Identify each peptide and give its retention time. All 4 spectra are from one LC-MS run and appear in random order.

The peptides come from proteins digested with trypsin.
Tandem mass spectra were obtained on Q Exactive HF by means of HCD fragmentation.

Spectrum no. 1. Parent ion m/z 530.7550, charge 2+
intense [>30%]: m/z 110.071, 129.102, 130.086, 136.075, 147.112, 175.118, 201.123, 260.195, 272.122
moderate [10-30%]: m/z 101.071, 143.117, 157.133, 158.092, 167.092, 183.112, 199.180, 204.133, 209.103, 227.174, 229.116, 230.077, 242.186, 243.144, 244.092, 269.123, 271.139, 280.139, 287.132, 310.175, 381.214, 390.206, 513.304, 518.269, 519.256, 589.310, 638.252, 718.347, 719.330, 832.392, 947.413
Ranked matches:
- LDNQ[+0.9840]AHAYK | probable
Peak identities: 147.112 y1 | 310.175 y2 | 381.214 y3 | 518.269 y4 | 589.310 y5 | 718.347 y6 | 832.392 y7 | 947.413 y8 | 229.116 b2 | 129.102 y1-H2O | 130.086 y1-NH3 | 201.123 a2 | 280.139 AHA internal | 110.071 Imm-H | 136.075 Imm-Y
Retention time: 8.0 min

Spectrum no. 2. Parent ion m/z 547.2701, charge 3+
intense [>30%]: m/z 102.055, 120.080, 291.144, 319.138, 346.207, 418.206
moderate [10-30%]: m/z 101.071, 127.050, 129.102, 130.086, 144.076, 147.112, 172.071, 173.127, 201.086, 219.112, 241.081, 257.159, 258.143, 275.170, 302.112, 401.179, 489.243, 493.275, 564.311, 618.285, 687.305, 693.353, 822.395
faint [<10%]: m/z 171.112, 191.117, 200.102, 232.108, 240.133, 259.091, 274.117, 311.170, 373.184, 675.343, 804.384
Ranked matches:
- [+57.0215]-NFVAESIEEAFAQK | probable
Peak identities: 147.112 y1 | 275.170 y2 | 346.207 y3 | 493.275 y4 | 564.311 y5 | 693.353 y6 | 822.395 y7 | 172.071 b1 | 319.138 b2 | 418.206 b3 | 489.243 b4 | 618.285 b5 | 129.102 y1-H2O | 130.086 y1-NH3 | 257.159 y2-H2O | 258.143 y2-NH3 | 675.343 y6-H2O | 804.384 y7-H2O | 302.112 b2-NH3 | 401.179 b3-NH3 | 687.305 b6-H2O | 144.076 a1 | 291.144 a2 | 171.112 VA internal | 191.117 AF-CO internal | 200.102 AQ internal | 201.086 AE internal | 219.112 AF internal | 241.081 EE-H2O internal | 259.091 EE internal | 101.071 Imm-Q | 102.055 Imm-E | 120.080 Imm-F
Retention time: 25.8 min

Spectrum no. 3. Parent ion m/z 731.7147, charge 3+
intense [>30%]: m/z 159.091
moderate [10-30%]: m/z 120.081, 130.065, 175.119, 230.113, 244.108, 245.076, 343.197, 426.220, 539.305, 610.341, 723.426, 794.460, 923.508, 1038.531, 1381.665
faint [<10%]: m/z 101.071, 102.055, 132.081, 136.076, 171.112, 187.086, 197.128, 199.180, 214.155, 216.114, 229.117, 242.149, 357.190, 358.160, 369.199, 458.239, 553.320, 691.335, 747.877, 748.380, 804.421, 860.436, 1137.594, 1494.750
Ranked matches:
- LGWTQLLDEVDEALALGH[+57.0215]R | probable
Peak identities: 175.119 y1 | 369.199 y2 | 426.220 y3 | 539.305 y4 | 610.341 y5 | 723.426 y6 | 794.460 y7 | 923.508 y8 | 1038.531 y9 | 1137.594 y10 | 1381.665 y12 | 691.335 y12++ | 1494.750 y13 | 747.877 y13++ | 804.421 y14++ | 171.112 b2 | 357.190 b3 | 458.239 b4 | 214.155 QL-CO internal | 216.114 GW-CO internal | 229.117 LD internal | 230.113 TQ internal | 242.149 QL internal | 244.108 GW internal | 245.076 DE internal | 343.197 TQL internal | 358.160 LDE internal | 101.071 Imm-Q | 102.055 Imm-E | 159.091 Imm-W | 748.380 y13++ 13C
Retention time: 28.5 min

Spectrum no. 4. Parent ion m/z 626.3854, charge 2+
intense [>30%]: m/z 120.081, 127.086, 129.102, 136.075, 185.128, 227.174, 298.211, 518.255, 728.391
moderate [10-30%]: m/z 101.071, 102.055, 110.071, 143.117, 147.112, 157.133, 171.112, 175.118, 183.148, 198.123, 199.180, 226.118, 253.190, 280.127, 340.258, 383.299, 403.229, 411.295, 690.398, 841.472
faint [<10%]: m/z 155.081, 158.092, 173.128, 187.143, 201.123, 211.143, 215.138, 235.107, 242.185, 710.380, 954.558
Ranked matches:
- IALLLPLN[+0.9840]GQAK | secure
Peak identities: 147.112 y1 | 403.229 y4 | 518.255 y5 | 728.391 y7 | 841.472 y8 | 954.558 y9 | 185.128 b2 | 298.211 b3 | 411.295 b4 | 129.102 y1-H2O | 201.123 y2-NH3 | 157.133 a2 | 383.299 a4 | 183.148 LP-CO internal | 199.180 LL-CO internal | 211.143 LP internal | 227.174 LL internal | 340.258 LLL internal | 101.071 Imm-Q
Retention time: 22.2 min